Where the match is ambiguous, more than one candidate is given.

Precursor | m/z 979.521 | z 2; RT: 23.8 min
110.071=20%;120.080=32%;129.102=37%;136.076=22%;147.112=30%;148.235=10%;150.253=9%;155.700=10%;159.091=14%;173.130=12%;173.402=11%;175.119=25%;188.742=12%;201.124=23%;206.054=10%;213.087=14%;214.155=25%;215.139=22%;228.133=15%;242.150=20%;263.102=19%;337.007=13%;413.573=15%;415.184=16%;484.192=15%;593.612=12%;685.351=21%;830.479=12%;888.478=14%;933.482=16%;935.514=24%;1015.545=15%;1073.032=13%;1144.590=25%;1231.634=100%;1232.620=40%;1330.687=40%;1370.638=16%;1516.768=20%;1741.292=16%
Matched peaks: 175.119 = y1 +R; 830.479 = y7; 1015.545 = y9 +NA; 1144.590 = y10 +E; 1231.634 = y11 +S; 1330.687 = y12 +V; 1516.768 = y13 +W; 242.150 = b2 +QL; 214.155 = a2; 159.091 = immonium W
Hits:
- QLLSWVSENANDIVTLR [confident]
Molecular formula: C86H140N24O28 | Theoretical neutral mass: 1957.0269 Da | Explained intensity: 36% | Backbone bonds with an ion: 8 of 16 | Residues whose order the peaks leave open: Q1-L2, L3-S4, N9-A10, N11-L16

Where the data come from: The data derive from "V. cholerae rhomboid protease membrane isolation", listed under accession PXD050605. organism=Vibrio cholerae O1 biovar El Tor str. N16961. Peptides were produced with trypsin as the protease. Acquisition instrument: Orbitrap Fusion Lumos.